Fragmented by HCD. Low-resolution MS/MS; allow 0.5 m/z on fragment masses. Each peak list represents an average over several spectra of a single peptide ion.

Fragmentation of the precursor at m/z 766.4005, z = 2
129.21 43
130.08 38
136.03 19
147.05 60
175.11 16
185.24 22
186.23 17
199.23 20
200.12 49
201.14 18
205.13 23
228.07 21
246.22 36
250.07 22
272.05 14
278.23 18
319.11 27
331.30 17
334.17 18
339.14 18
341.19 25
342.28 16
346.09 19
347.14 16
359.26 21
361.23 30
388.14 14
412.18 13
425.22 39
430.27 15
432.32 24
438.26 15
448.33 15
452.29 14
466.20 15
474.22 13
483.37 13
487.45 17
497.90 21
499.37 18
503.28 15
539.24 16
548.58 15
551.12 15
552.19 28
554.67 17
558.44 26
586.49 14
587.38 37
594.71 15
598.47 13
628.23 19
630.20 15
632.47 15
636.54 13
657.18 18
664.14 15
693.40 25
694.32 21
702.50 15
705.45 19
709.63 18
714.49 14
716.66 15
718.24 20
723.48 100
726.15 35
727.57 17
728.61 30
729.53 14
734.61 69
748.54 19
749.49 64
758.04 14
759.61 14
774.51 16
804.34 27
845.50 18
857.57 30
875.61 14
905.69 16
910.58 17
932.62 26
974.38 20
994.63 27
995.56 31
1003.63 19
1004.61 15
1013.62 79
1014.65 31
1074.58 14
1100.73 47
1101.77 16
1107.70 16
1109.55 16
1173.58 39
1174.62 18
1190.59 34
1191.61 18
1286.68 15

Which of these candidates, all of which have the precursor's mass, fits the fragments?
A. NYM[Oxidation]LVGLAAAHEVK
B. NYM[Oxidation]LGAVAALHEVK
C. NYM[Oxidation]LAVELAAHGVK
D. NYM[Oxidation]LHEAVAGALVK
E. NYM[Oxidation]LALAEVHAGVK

Answer D: NYM[Oxidation]LHEAVAGALVK.

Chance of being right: 0.99
Peak labels: 147.05 is y_1; 246.22 is y_2; 359.26 is y_3; 430.27 is y_4; 487.45 is y_5; 558.44 is y_6; 728.61 is y_8; 857.57 is y_9; 994.63 is y_10; 497.90 is y_10 2+; 1107.70 is y_11; 709.63 is y_13 2+; 278.23 is b_2; 425.22 is b_3; 804.34 is b_6; 1173.58 is b_11; 587.38 is b_11 2+; 1286.68 is b_12; 129.21 is y_1-H2O; 250.07 is a_2; 136.03 is imm Y; 729.53 is y_8 13C; 1174.62 is b_11 13C